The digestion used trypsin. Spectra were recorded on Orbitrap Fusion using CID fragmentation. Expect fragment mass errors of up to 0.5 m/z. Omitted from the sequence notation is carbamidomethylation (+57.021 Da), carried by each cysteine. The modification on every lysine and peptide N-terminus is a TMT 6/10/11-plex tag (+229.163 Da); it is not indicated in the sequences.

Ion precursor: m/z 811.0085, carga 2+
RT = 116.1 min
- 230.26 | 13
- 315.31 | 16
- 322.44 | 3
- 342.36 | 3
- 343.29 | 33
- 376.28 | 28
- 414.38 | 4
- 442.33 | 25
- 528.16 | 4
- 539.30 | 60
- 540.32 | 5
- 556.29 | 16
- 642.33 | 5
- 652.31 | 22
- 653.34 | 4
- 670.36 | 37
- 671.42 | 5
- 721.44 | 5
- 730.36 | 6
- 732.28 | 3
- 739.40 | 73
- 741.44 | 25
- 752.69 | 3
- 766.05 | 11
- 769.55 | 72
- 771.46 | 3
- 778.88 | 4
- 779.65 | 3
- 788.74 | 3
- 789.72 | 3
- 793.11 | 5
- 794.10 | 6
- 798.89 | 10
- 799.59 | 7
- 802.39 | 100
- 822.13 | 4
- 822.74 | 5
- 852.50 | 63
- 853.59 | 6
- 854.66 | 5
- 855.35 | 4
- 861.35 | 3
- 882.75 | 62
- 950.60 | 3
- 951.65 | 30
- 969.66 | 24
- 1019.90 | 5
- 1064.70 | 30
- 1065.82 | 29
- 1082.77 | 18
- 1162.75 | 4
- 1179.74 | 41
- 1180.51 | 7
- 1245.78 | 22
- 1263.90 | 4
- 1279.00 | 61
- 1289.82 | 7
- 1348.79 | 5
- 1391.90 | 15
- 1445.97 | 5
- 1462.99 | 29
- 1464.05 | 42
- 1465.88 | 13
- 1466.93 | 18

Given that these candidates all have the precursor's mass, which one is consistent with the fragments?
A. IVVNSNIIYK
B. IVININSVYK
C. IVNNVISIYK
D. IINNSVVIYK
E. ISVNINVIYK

C. Matches (b and y ions) = 10 for A, 8 for B, 18 for C, 9 for D and 8 for E.

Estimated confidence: 99%
Peak assignments: 376.28 y1 | 539.30 y2 | 739.40 y4 | 852.50 y5 | 951.65 y6 | 1179.74 y8 | 1279.00 y9 | 343.29 b1 | 442.33 b2 | 556.29 b3 | 670.36 b4 | 769.55 b5 | 882.75 b6 | 969.66 b7 | 1082.77 b8 | 1245.78 b9 | 721.44 y4-H2O | 1162.75 y8-NH3 | 1064.70 b8-H2O | 315.31 a1 | 414.38 a2 | 642.33 a4 | 741.44 a5 | 652.31 y3 or b4-H2O | 802.39 precursor-H2O++ | 540.32 y2 iso1 | 671.42 b4 iso1 | 853.59 y5 iso1